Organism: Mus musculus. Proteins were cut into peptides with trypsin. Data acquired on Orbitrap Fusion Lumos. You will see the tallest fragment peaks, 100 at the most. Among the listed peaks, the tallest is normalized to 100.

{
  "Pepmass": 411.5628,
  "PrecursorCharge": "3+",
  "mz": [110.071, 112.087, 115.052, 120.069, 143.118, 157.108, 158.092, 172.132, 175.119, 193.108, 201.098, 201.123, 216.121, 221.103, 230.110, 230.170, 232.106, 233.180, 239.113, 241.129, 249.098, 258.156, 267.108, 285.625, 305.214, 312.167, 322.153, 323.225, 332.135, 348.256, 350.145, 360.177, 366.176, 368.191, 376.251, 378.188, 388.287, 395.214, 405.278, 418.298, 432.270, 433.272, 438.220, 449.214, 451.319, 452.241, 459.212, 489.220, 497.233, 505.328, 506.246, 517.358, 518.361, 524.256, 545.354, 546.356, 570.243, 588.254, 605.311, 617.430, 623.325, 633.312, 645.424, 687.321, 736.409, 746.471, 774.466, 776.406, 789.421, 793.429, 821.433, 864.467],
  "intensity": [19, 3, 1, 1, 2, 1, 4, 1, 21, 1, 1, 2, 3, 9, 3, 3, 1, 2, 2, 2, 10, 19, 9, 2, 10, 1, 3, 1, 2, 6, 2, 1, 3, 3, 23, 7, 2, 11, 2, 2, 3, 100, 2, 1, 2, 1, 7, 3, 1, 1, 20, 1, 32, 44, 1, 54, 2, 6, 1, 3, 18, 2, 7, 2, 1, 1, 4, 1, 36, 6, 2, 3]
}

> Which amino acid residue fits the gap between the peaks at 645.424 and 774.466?
A difference of 129.042 is observed; it matches glutamate (E), residue mass 129.043.

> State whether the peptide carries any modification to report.
Affirmative: a TMTpro tag on the N-terminus and oxidation on M7.

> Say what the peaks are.
175.119 y1; 322.153 y2; 459.212 y3; 230.110 y3²⁺; 588.254 y4; 687.321 y5; 376.251 b1; 433.272 b2; 546.356 b3; 645.424 b4; 774.466 b5; 157.108 y1-H2O; 158.092 y1-NH3; 258.156 y2-CH4SO; 395.214 y3-CH4SO; 524.256 y4-CH4SO; 570.243 y4-H2O; 285.625 y4-H2O²⁺; 623.325 y5-CH4SO; 736.409 y6-CH4SO; 793.429 y7-CH4SO; 348.256 a1; 405.278 a2; 518.361 a3; 617.430 a4; 746.471 a5; 239.113 EH-CO internal; 249.098 EH-H2O internal; 267.108 EH internal; 366.176 VEH internal; 110.071 imm. H; 112.087 imm. R-NH3; 305.214 whole tag

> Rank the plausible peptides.
[+304.2071]-AGLVEHM[+15.9949]R [0.99]

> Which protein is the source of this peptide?
Lysosomal cobalamin transporter ABCD4 (Abcd4, O89016), residues 241 to 248.

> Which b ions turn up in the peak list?
b1, b2, b3, b4 and b5.

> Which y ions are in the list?
y1, y2, y3, y4 and y5.

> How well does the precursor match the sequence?
The m/z calculates to 411.5629, so the error is -0.2 ppm.